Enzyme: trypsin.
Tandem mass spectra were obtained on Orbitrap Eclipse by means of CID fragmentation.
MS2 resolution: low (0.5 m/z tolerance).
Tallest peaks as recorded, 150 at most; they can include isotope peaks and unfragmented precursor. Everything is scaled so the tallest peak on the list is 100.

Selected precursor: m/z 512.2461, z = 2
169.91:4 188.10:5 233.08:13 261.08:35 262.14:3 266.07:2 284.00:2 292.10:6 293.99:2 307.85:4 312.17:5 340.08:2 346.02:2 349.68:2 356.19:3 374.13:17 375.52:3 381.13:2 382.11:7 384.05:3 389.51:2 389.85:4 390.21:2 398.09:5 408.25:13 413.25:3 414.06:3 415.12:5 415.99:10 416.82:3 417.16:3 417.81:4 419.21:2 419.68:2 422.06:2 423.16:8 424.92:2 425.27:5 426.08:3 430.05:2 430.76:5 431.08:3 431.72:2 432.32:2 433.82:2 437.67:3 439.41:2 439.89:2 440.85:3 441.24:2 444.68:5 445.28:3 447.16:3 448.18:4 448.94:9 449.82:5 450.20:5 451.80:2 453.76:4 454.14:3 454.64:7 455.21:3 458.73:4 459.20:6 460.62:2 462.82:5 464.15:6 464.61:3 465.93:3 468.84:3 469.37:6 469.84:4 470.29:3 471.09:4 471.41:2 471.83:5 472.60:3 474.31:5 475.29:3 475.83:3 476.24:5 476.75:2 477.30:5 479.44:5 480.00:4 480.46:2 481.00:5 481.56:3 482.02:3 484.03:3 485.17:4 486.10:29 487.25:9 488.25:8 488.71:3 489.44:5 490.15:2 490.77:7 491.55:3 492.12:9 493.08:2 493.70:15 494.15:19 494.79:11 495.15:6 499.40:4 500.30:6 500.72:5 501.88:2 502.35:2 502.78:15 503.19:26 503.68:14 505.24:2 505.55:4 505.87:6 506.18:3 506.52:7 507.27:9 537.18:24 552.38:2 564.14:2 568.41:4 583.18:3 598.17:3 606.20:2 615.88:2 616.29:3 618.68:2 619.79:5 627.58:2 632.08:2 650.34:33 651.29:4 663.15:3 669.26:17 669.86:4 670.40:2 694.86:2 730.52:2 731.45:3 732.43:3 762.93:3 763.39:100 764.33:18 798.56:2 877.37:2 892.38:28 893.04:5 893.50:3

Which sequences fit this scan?
MELLECASK - secure, 98%

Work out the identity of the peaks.
m/z 233.08: a2+
m/z 261.08: b2+
m/z 356.19: b3-H2O+
m/z 374.13: b3+
m/z 390.21: y4-H2O+
m/z 408.25: y4+
m/z 503.19: p-H2O++
m/z 537.18: y5+
m/z 616.29: b5+
m/z 650.34: y6+
m/z 651.29: y6+ iso1
m/z 763.39: y7+
m/z 764.33: y7+ iso1
m/z 877.37: b8+
m/z 892.38: y8+

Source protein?
Retinoschisin (Rs1, Q9Z1L4), residues 214 to 222.